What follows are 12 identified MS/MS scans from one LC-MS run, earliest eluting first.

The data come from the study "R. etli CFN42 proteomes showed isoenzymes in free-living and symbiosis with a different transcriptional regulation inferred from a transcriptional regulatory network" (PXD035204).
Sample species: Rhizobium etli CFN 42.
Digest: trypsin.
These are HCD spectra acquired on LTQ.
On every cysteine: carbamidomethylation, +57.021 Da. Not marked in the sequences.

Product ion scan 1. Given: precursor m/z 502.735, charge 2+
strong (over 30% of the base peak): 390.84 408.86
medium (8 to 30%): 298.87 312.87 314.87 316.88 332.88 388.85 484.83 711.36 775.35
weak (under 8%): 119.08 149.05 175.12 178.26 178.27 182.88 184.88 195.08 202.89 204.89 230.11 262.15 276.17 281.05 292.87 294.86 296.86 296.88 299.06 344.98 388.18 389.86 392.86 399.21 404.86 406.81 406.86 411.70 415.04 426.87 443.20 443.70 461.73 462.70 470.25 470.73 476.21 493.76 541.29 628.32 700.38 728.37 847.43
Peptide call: TQM(ox)SAAHSR (probable)
Calculated mass: 1003.4505 Da
Explained intensity: 13%
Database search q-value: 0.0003
Order not shown by the fragments: T1-Q2
Labelled peaks: 175.12: y1; 230.11: b2; 262.15: y2; 388.18: y7 2+; 399.21: y3; 443.20: y8-H2O 2+; 443.70: y8-NH3 2+; 470.25: y4; 470.73: precursor-CH4SO 2+; 541.29: y5; 628.32: y6; 711.36: y7-CH4SO; 775.35: y7

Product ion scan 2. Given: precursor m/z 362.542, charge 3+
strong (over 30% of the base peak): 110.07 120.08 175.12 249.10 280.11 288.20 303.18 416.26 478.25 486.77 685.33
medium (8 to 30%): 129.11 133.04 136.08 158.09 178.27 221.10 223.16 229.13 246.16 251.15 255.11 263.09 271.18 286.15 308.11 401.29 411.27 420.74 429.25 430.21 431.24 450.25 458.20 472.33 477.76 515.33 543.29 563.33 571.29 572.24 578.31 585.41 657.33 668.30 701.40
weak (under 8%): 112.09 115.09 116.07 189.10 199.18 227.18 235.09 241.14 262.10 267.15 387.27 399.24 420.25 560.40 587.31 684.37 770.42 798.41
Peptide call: LDRGENILR (confident)
Calculated mass: 1084.5989 Da
Explained intensity: 45%
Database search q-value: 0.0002
Order not shown by the fragments: G4-E5
Labelled peaks: 112.09: imm R-NH3; 158.09: y1-NH3; 175.12: y1; 199.18: IL-CO internal; 227.18: IL internal; 271.18: y2-NH3; 288.20: y2; 401.29: y3; 420.25: y7-H2O 2+; 420.74: y7-NH3 2+; 429.25: y7 2+; 458.20: DRGE internal; 477.76: y8-H2O 2+; 478.25: y8-NH3 2+; 486.77: y8 2+; 515.33: y4; 543.29: a5; 571.29: b5; 657.33: a6; 668.30: b6-NH3; 684.37: y6-NH3; 685.33: b6; 701.40: y6; 770.42: a7; 798.41: b7

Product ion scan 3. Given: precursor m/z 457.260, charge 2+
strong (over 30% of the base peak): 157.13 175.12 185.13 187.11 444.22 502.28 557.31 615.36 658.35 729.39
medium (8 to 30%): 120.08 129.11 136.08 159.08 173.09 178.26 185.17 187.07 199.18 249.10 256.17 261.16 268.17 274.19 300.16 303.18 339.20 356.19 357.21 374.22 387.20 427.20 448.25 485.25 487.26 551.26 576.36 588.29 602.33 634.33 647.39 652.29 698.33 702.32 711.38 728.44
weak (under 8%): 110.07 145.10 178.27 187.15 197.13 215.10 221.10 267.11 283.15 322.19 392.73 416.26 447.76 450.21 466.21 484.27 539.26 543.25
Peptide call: ALATIGPDR (confident)
Calculated mass: 912.5029 Da
Explained intensity: 44%
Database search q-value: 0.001
Order not shown by the fragments: A1-L2, P7-D8
Labelled peaks: 145.10: AT-CO internal; 157.13: a2; 173.09: AT internal; 175.12: y1; 185.13: b2; 256.17: b3; 268.17: IGP internal; 339.20: b4-H2O; 356.19: y7-H2O 2+; 357.21: b4; 387.20: y3; 427.20: y4-NH3; 444.22: y4; 557.31: y5; 658.35: y6; 711.38: y7-H2O; 729.39: y7

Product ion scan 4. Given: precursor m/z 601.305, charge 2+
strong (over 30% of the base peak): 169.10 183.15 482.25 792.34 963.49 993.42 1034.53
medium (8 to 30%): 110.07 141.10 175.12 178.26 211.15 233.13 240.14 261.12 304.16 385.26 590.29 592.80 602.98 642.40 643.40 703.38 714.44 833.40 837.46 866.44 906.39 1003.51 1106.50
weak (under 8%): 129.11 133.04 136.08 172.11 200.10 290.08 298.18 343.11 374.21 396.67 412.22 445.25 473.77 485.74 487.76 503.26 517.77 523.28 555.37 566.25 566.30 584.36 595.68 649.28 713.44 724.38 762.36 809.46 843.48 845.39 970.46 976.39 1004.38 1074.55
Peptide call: QACEASGIPLR (probable)
Calculated mass: 1200.5921 Da
Explained intensity: 7%
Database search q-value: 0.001
Order not shown by the fragments: Q1-A2, C3-E4, G7-I8, P9-L10
Labelled peaks: 133.04: imm C(cam); 172.11: a2; 175.12: y1; 200.10: b2; 343.11: b3-NH3; 385.26: y3; 555.37: y5; 642.40: y6; 713.44: y7
Probable co-eluting peptide: APAPYLSEAQR, 2+, precursor 601.82. Ions: 169.10: b2; 240.14: b3; 374.21: y3; 503.26: y4; 590.29: y5; 703.38: y6; 866.44: y7; 963.49: y8; 1034.53: y9

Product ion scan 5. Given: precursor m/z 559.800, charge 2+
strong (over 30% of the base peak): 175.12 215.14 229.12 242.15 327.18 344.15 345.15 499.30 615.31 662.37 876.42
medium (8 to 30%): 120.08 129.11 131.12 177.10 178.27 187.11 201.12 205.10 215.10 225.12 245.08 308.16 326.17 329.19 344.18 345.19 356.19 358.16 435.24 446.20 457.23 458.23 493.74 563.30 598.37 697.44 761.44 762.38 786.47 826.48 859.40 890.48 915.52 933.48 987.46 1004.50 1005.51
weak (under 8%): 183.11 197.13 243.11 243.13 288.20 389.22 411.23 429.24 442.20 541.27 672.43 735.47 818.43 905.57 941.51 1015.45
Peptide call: LDEVVQM(ox)IR (confident)
Calculated mass: 1117.5801 Da
Explained intensity: 34%
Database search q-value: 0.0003
Order not shown by the fragments: none
Labelled peaks: 175.12: y1; 201.12: a2; 229.12: b2; 288.20: y2; 344.15: DEV internal; 358.16: b3; 429.24: a4; 435.24: y3; 457.23: b4; 499.30: y4-CH4SO; 563.30: y4; 598.37: y5-CH4SO; 662.37: y5; 697.44: y6-CH4SO; 761.44: y6; 826.48: y7-CH4SO; 890.48: y7; 941.51: y8-CH4SO; 1005.51: y8
Probable co-eluting peptide: IQNFPEVDR, 2+, precursor 559.29. Ions: 242.15: b2; 356.19: b3; 389.22: y3; 615.31: y5; 762.38: y6; 876.42: y7

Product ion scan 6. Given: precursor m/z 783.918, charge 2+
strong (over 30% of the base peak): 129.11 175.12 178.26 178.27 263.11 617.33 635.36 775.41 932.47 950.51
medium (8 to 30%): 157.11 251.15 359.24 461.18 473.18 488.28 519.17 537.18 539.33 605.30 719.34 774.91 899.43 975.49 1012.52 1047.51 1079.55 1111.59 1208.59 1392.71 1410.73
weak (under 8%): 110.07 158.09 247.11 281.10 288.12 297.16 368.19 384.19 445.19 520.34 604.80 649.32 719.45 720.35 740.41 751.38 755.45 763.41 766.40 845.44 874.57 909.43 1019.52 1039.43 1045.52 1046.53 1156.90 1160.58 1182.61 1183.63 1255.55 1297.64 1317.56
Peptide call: RLHLDISDEELAR (confident)
Calculated mass: 1565.8162 Da
Explained intensity: 51%
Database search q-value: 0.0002
Order not shown by the fragments: I6-D8, L11-A12
Labelled peaks: 110.07: imm H; 157.11: y1-H2O; 158.09: y1-NH3; 175.12: y1; 251.15: LH internal; 359.24: y3; 488.28: y4; 520.34: b4; 604.80: b10 2+; 617.33: y5; 635.36: b5; 649.32: y11 2+; 774.91: precursor-H2O 2+; 775.41: precursor-NH3 2+; 932.47: y8; 950.51: b8; 1079.55: b9; 1160.58: y10; 1208.59: b10; 1297.64: y11; 1392.71: b12; 1410.73: y12

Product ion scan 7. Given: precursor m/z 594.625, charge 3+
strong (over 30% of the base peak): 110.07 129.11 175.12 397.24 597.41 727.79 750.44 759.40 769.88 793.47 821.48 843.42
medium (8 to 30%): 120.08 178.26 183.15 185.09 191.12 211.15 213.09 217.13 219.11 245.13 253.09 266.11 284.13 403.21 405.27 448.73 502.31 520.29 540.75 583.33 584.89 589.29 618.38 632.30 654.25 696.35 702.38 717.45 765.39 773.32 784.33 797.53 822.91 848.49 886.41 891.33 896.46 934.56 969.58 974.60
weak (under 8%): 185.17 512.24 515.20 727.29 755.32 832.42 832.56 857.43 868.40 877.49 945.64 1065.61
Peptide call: HDATNFSLHGLWPMR (confident)
Calculated mass: 1780.8468 Da
Explained intensity: 28%
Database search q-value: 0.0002
Order not shown by the fragments: A3-S7, P13-M14
Labelled peaks: 110.07: imm H; 120.08: imm F; 175.12: y1; 253.09: b2; 403.21: y3; 448.73: y7 2+; 512.24: b9 2+; 540.75: b10 2+; 589.29: y4; 702.38: y5; 759.40: y6; 765.39: y13 2+; 773.32: b7; 822.91: y14 2+; 868.40: b8-H2O; 886.41: b8; 896.46: y7

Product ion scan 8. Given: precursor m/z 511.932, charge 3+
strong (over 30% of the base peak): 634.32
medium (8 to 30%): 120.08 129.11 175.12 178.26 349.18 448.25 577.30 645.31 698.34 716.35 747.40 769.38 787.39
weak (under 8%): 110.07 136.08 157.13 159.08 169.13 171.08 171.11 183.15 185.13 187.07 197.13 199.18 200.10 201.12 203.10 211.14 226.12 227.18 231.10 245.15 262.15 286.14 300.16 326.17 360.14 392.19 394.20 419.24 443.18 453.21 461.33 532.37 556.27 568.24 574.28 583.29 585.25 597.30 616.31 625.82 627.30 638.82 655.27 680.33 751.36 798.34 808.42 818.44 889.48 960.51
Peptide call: TEETLAAALGEVSSR (confident)
Calculated mass: 1532.7682 Da
Explained intensity: 69%
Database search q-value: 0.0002
Order not shown by the fragments: T1-E2, T4-L5
Labelled peaks: 157.13: LA-CO internal; 159.08: GE-CO internal; 171.11: LG internal; 175.12: y1; 185.13: LA internal; 187.07: GE internal; 203.10: a2; 231.10: b2; 262.15: y2; 286.14: GEV internal; 300.16: LGE internal; 349.18: y3; 360.14: b3; 443.18: b4-H2O; 448.25: y4; 556.27: b5-H2O; 574.28: b5; 577.30: y5; 616.31: y6-H2O; 627.30: b6-H2O; 634.32: y6; 645.31: b6; 698.34: b7-H2O; 716.35: b7; 747.40: y7; 769.38: b8-H2O; 787.39: b8; 818.44: y8; 889.48: y9; 960.51: y10

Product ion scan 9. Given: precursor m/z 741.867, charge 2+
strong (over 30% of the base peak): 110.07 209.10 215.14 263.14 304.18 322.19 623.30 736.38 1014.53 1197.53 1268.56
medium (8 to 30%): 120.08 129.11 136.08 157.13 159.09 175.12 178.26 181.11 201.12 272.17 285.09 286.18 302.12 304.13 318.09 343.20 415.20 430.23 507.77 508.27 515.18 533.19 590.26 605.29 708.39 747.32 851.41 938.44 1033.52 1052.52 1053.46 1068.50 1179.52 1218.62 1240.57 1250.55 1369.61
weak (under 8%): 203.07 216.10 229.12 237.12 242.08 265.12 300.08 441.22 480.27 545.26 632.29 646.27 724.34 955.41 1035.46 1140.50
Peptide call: YTGFPWQSMIPR (probable)
Calculated mass: 1481.7126 Da
Explained intensity: 12%
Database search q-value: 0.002
Order not shown by the fragments: Y1-T2, G3-F4, P5-I10
Labelled peaks: 120.08: imm F; 136.08: imm Y; 159.09: imm W; 175.12: y1; 237.12: a2; 265.12: b2; 272.17: y2; 304.13: b3-H2O; 507.77: y8 2+; 1014.53: y8; 1218.62: y10

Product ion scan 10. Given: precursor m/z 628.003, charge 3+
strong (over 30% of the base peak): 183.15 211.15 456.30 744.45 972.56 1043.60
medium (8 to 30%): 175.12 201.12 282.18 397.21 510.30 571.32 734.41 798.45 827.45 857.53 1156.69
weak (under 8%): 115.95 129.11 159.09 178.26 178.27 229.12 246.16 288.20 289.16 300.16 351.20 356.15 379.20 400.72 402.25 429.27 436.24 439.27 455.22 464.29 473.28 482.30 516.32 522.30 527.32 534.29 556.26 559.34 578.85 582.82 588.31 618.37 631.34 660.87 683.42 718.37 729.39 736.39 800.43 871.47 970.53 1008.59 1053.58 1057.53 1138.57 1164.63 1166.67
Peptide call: DLWFRPPPELDVEIR (probable)
Calculated mass: 1880.9785 Da
Explained intensity: 10%
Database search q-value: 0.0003
Order not shown by the fragments: D1-L2, P8-E9, V12-E13
Labelled peaks: 159.09: imm W; 175.12: y1; 201.12: a2; 229.12: b2; 288.20: y2; 516.32: y4; 534.29: y9 2+; 582.82: y10 2+; 631.34: y5; 660.87: y11 2+; 718.37: b5; 734.41: y12 2+; 827.45: y13 2+; 970.53: y8; 1138.57: b9; 1164.63: y10

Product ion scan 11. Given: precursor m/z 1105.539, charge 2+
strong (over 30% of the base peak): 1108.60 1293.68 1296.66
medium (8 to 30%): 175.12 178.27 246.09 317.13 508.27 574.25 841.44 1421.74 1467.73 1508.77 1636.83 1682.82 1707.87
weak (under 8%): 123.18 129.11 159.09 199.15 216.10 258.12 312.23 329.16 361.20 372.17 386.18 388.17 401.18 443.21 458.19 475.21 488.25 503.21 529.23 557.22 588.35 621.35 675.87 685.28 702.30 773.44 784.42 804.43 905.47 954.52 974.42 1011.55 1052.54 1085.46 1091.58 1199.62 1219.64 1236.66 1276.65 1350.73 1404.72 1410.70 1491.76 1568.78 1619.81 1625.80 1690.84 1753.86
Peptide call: MNAWAQSQGQPGLGYIFWR (confident)
Calculated mass: 2209.0527 Da
Explained intensity: 73%
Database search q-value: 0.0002
Order not shown by the fragments: M1-N2
Labelled peaks: 159.09: imm W; 175.12: y1; 216.10: QS internal; 246.09: b2; 258.12: AW internal; 317.13: b3; 329.16: AWA internal; 361.20: y2; 372.17: NAW internal; 386.18: WAQ internal; 401.18: QSQG internal; 443.21: NAWA internal; 475.21: a4; 488.25: PGLGY internal; 503.21: b4; 508.27: y3; 557.22: b5-NH3; 574.25: b5; 621.35: y4; 685.28: b6-NH3; 702.30: b6; 784.42: y5; 841.44: y6; 954.52: y7; 974.42: b9; 1011.55: y8; 1085.46: b10-NH3; 1091.58: y9-NH3; 1108.60: y9; 1219.64: y10-NH3; 1236.66: y10; 1276.65: y11-NH3; 1293.68: y11; 1404.72: y12-NH3; 1421.74: y12; 1491.76: y13-NH3; 1508.77: y13; 1619.81: y14-NH3; 1636.83: y14; 1690.84: y15-NH3; 1707.87: y15

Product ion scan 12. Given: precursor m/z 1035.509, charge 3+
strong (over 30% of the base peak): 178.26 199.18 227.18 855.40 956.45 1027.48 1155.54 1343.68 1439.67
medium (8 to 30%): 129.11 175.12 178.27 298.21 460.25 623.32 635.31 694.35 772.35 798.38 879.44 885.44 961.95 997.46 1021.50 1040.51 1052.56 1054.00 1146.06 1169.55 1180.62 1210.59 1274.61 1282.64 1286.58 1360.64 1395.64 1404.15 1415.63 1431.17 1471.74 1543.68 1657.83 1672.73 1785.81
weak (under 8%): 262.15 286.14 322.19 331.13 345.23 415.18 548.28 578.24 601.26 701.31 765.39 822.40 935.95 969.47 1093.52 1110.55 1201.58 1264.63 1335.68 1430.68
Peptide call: LIASGDEQALIAHIEQEMQATGYSTNASR (confident)
Calculated mass: 3103.4880 Da
Explained intensity: 63%
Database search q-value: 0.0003
Order not shown by the fragments: G5-D6, E7-Q8, T25-A27
Labelled peaks: 175.12: y1; 199.18: a2; 227.18: b2; 262.15: y2; 298.21: b3; 322.19: IAH internal; 331.13: ASGD internal; 548.28: y5; 635.31: y6; 772.35: y14 2+; 798.38: y7; 855.40: y8; 885.44: b9; 956.45: y9; 961.95: y17 2+; 997.46: y18 2+; 1027.48: y10; 1054.00: y19 2+; 1110.55: y20 2+; 1146.06: y21 2+; 1155.54: y11; 1201.58: y22-NH3 2+; 1274.61: y23 2+; 1286.58: y12; 1360.64: y25 2+; 1395.64: y26-NH3 2+; 1404.15: y26 2+; 1415.63: y13; 1430.68: y27-H2O 2+; 1431.17: y27-NH3 2+; 1439.67: y27 2+; 1543.68: y14; 1672.73: y15; 1785.81: y16